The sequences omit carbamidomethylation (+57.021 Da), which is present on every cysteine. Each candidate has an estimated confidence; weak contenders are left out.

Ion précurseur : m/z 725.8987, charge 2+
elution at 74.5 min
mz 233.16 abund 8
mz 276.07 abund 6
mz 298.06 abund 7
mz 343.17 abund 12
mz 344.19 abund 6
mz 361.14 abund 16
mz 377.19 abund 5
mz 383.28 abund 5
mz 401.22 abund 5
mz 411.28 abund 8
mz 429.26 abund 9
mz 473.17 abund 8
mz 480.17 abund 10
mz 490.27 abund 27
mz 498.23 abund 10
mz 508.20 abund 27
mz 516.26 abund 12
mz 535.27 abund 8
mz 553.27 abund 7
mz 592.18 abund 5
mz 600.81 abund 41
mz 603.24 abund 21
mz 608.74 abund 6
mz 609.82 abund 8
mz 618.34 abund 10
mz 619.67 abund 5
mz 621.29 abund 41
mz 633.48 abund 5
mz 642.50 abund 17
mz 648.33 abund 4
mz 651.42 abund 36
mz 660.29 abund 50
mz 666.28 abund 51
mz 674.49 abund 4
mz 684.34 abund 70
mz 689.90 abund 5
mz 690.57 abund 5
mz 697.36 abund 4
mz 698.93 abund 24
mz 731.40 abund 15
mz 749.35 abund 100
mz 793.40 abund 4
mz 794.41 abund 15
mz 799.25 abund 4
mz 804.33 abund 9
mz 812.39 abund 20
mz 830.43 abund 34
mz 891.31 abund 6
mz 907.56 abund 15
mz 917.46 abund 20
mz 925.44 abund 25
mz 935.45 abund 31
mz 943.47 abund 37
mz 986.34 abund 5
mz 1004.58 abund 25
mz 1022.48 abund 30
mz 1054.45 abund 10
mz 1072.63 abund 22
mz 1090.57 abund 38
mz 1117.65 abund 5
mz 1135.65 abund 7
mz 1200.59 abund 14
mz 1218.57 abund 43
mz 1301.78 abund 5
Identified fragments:
  233.16 y2
  361.14 y3
  508.20 y4
  621.29 y5
  749.35 y6
  935.45 y7
  1022.48 y8
  1135.65 y9
  429.26 b4
  516.26 b5
  830.43 b7
  943.47 b8
  1090.57 b9
  1218.57 b10
  343.17 y3-H2O
  490.27 y4-H2O
  603.24 y5-H2O
  731.40 y6-H2O
  917.46 y7-H2O
  1117.65 y9-H2O
  298.06 b3-H2O
  411.28 b4-H2O
  498.23 b5-H2O
  684.34 b6-H2O
  812.39 b7-H2O
  925.44 b8-H2O
  1072.63 b9-H2O
  1200.59 b10-H2O
  1301.78 b11-H2O
  401.22 a4
Ranking:
- LTTLSWQLFQTL - 99%
Modifications: none
Formula: C69H107N15O19
Precursor error: -2.7 ppm
Bonds covered: 8 of 11
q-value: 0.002
Observed mass: 1449.783 Da
Termini: one end was not made by the enzyme
Order not fixed by the main ion series: L1-T3, T11-L12

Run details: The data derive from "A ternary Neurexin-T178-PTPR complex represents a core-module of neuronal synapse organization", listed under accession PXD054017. Species listed for the study: Mus musculus and Rattus norvegicus. Sample conditions: material: brain membrane fraction; treatment: affinity purification with anti-PTPRS; method: Orbitrap Elite, CID top10. The peptides come from proteins digested with trypsin. The fragmentation method was CID. Fragment m/z values are accurate only to about 0.5.